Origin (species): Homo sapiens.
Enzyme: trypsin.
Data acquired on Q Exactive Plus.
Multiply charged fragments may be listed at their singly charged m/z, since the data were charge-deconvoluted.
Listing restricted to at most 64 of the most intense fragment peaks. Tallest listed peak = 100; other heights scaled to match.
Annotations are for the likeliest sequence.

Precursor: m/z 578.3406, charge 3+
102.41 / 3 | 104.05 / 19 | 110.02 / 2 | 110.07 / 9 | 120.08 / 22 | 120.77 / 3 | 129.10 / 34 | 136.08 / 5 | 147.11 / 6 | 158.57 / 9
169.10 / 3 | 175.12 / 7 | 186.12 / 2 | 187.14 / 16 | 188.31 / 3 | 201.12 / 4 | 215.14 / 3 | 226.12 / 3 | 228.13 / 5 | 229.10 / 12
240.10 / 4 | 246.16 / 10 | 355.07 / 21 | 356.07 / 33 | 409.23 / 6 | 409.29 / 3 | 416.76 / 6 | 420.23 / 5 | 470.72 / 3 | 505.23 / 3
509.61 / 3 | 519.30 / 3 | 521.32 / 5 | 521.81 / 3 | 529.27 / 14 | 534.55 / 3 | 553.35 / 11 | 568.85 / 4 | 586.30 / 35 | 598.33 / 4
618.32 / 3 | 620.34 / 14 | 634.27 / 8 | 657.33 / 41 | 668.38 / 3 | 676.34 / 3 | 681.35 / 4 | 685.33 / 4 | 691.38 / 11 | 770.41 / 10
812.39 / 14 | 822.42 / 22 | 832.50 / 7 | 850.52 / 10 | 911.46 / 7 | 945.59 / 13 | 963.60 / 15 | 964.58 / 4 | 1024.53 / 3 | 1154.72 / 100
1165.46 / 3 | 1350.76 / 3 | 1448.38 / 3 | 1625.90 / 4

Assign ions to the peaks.
ion	m/z
y1 +R	175.12
y2 +A	246.16
y5 +PAD	529.27
y6 +G	586.30
y7 +A	657.33
y8 +L	770.41
b5	553.35
b8 +PLS	850.52
b9 +L	963.60
b8-18	832.50
b8-18(2+)	416.76
b9-18	945.59
AGP internal	226.12

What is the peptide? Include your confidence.
RVPLSPLSLLAGPADAR, probability 99%

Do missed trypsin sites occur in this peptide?
Missed after R1; count 1.

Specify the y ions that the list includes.
y1, y2, y5, y6, y7 and y8.

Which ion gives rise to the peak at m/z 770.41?
m/z 770.41 corresponds to y8, i.e. the last 8 residues (LAGPADAR), charge 1+.

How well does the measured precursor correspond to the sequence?
The calculated m/z comes out at 578.3405, for an error of +0.2 ppm.